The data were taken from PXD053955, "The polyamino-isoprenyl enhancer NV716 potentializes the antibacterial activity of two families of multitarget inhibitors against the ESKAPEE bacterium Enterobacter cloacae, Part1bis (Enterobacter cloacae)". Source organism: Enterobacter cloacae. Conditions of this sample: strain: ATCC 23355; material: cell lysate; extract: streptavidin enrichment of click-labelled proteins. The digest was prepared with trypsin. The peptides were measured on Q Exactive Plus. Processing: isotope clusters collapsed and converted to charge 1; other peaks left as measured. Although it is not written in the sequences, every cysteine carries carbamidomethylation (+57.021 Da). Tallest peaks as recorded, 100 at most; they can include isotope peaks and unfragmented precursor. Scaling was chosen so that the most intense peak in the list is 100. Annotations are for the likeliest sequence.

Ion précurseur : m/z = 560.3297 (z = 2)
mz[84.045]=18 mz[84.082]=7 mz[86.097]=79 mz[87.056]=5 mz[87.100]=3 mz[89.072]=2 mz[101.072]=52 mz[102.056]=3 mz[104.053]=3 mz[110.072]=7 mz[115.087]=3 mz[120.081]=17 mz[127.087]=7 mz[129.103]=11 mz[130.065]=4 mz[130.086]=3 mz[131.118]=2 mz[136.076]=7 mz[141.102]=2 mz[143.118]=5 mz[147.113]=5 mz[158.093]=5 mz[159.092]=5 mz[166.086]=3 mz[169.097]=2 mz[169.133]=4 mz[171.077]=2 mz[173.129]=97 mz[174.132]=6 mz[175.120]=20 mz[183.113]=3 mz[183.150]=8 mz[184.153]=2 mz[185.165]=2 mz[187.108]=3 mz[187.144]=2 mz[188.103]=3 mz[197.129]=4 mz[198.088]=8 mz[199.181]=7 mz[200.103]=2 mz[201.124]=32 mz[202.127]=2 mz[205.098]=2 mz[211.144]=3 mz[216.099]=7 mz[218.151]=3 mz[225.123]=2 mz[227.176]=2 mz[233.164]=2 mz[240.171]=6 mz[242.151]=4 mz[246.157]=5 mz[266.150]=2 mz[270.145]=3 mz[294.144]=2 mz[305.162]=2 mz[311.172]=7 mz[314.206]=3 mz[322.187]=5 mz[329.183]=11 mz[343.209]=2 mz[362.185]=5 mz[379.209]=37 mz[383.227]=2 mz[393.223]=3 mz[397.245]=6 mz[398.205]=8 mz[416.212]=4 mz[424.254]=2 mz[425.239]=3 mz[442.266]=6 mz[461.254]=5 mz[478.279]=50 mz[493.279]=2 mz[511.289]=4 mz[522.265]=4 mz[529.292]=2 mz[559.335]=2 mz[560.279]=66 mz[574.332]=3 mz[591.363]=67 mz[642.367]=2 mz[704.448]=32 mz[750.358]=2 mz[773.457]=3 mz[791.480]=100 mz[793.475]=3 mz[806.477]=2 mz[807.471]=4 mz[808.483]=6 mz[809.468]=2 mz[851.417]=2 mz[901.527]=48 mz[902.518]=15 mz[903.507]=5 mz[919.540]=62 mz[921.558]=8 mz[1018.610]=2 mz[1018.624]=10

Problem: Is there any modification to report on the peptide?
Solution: None.

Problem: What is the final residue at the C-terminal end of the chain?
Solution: R, arginine.

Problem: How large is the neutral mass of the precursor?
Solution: With 1.00728 as the proton mass, (m/z − 1.00728) × 2 = 1118.645 Da.

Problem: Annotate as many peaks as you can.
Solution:
175.12  y1 +R
322.19  y2 +F
379.21  y3 +G
478.28  y4 +V
591.36  y5 +I
704.45  y6 +L
791.48  y7 +S
919.54  y8 +Q
201.12  b2 +SL
329.18  b3 +Q
416.21  b4 +S
158.09  y1-NH3
305.16  y2-NH3
362.19  y3-NH3
461.25  y4-NH3
574.33  y5-NH3
901.53  y8-H2O
902.52  y8-NH3
183.11  b2-H2O
311.17  b3-H2O
398.21  b4-H2O
511.29  b5-H2O
173.13  a2
188.10  int(QS-CO)
198.09  int(QS-H2O)
199.18  int(LI-CO)
205.10  int(GF)
216.10  int(QS)
227.18  int(LI)
242.15  int(LQ)
314.21  int(SLI)
442.27  int(LQSL)
84.05  imm. Q-NH3
86.10  imm. L/I
101.07  imm. Q
120.08  imm. F
87.10  imm. L/I isotope
174.13  a2 isotope
202.13  b2 isotope

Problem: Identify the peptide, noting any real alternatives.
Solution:
1) SLQSLIVGFR (99%)